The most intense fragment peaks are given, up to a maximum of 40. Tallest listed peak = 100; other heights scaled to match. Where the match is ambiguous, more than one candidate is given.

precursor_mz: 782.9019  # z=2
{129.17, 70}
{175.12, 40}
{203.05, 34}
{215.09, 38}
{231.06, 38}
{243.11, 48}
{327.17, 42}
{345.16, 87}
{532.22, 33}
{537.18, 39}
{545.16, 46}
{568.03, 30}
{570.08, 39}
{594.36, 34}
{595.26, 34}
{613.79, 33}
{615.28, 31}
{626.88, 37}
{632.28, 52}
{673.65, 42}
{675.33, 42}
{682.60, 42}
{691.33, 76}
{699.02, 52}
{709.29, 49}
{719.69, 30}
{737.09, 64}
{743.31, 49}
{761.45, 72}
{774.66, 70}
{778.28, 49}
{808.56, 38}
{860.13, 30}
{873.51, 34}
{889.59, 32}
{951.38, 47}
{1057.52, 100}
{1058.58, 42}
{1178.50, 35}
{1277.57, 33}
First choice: EIYGDRTDINQLK 0.90
Formula: C67H109N19O24
Mass error: -0.0 ppm
Intensity explained: 10%
Protein match: UDP-glucose 4-epimerase (Tery_4630, Q10VX2)
Location: 44-56
Observed mass: 1563.789 Da
Order not fixed by the main ion series: E1-I2, Y3-D8, I9-K13
Fragment ions: 129.17 is y(1)-H2O, 215.09 is a(2), 243.11 is b(2), 615.28 is y(5)

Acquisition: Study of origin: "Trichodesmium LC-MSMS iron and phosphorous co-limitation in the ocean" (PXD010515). The biological material was derived from Trichodesmium erythraeum IMS101. Conditions of this sample: strain: IMS101. The digestion used trypsin. Data acquired on Orbitrap Fusion. Fragment masses are of low resolution, good to about 0.5 m/z.